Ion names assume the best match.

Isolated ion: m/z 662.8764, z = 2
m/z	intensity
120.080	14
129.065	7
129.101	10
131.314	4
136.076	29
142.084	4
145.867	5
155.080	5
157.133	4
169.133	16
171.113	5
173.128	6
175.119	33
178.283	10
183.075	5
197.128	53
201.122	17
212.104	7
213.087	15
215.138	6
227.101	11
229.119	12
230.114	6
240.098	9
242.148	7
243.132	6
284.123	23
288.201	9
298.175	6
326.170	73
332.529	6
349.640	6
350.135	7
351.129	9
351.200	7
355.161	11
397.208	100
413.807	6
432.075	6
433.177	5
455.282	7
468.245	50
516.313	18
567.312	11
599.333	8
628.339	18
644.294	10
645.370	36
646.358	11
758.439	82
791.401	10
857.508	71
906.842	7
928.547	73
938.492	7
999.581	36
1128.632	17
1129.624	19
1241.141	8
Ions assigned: 169.133 a2+; 171.113 internal AV; 175.119 y1+; 197.128 b2+; 201.122 internal VE-CO; 215.138 internal LE-CO; 229.119 internal VE; 242.148 internal AAV; 243.132 internal LE; 298.175 a3+; 326.170 b3+; 397.208 b4+; 468.245 b5+; 516.313 y4+; 567.312 b6+; 758.439 y6+; 857.508 y7+; 928.547 y8+; 999.581 y9+; 1128.632 y10+
Best match: (+26)-LGEAAVLEIVER
Confidence: 0.90
Modifications: an acetaldehyde adduct on the N-terminus
Calculated monoisotopic mass: 1323.7398 Da
Error: -1.2 ppm
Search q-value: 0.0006

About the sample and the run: Proteins were subjected to digestion with trypsin. Instrument: Orbitrap Fusion Lumos, HCD.